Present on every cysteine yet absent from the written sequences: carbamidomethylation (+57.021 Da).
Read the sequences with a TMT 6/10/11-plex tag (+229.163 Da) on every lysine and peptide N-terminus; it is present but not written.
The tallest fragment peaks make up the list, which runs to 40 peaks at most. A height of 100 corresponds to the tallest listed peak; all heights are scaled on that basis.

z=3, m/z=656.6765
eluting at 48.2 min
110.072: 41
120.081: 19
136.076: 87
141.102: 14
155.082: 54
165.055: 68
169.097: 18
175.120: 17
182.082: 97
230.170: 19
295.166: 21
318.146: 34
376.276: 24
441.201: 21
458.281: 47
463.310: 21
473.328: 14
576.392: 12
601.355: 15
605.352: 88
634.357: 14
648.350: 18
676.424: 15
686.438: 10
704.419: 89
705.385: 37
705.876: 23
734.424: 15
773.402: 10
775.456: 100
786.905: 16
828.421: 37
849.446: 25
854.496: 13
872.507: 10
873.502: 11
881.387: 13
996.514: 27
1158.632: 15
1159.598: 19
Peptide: LDFVAPATGGHNYTLY
Probability correct: 99%
Other possibilities: none close
Formula: C89[13C]4H135N20[15N]O26
Calculated monoisotopic mass: 1966.9992 Da
Backbone bonds with an ion: 10 of 15
Observed mass: 1967.008 Da
Assignments: [(110.07, "H immonium"), (120.08, "F immonium"), (136.08, "Y immonium"), (141.10, "internal-AP-CO"), (169.10, "internal-AP"), (182.08, "y1"), (230.17, "cleaved tag"), (295.17, "y2"), (458.28, "b2"), (605.35, "b3"), (648.35, "b11(2+)"), (676.42, "a4"), (704.42, "b4"), (775.46, "b5"), (786.91, "b13(2+)"), (828.42, "b14-H2O(2+)"), (854.50, "b6-H2O"), (872.51, "b6"), (1158.63, "b10")]

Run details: The origin of the sample is Rattus norvegicus. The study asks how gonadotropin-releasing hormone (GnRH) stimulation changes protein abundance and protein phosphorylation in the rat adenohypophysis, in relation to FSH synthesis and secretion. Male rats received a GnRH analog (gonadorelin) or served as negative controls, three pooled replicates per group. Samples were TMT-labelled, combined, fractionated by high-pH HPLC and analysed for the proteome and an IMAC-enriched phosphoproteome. Conditions of this sample: material: adenohypophysis; multiplexed conditions: negative control and GnRH (gonadorelin) treated. Digest: trypsin. Instrument = Q Exactive HF; fragmentation = HCD.